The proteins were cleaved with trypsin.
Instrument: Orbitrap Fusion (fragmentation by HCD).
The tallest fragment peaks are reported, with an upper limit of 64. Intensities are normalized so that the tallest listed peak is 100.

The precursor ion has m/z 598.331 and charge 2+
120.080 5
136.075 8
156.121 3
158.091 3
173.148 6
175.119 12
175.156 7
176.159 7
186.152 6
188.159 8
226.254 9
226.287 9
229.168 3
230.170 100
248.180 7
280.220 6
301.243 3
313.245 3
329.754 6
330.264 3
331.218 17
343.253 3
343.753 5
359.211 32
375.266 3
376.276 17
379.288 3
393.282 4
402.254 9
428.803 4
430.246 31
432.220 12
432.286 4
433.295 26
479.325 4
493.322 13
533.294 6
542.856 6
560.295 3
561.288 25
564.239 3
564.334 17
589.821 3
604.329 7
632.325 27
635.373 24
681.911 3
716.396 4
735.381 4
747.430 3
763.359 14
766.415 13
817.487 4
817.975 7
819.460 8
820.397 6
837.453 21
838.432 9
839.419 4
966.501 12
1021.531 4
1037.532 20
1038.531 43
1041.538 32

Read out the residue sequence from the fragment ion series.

The uncharged mass of the precursor at m/z 598.331 (2+) is 1194.647 Da.

Stepping through the y ions from the C-terminus, beginning from water plus a proton (19.018):
y1 376.276: +357.258 = K(+229.16)
y2 433.295: +57.019 = G
y3 564.334: +131.039 = M
y4 635.373: +71.039 = A
y5 766.415: +131.042 = M
y6 837.453: +71.038 = A
Last y ion to whole peptide (MH+): 358.20 = E with the terminal +229.16

For the b series, read from the N-terminus and start from a proton (1.007):
b1 359.211: +358.204 = E with the terminal +229.16
b2 430.246: +71.035 = A
b3 561.288: +131.042 = M
b4 632.325: +71.037 = A
b5 763.359: +131.034 = M
b6 820.397: +57.038 = G
From the last b ion to the whole peptide (MH+ - H2O): 357.25 = K(+229.16)

Sequence matched: (+229.16)-EAMAMGK(+229.16) (theoretical mass 1194.651 Da).

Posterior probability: 99%
Peak annotations:
y1 +K(+229.16): 376.28
y2 +G: 433.30
y3 +M: 564.33
y4 +A: 635.37
y5 +M: 766.42
y6 +A: 837.45
b1 +(+229.16)-E: 359.21
b2 +A: 430.25
b3 +M: 561.29
b4 +A: 632.33
b5 +M: 763.36
b6 +G: 820.40
a1: 331.22
a2: 402.25
a3: 533.29
a4: 604.33
prec-NH3++: 589.82
whole tag: 230.17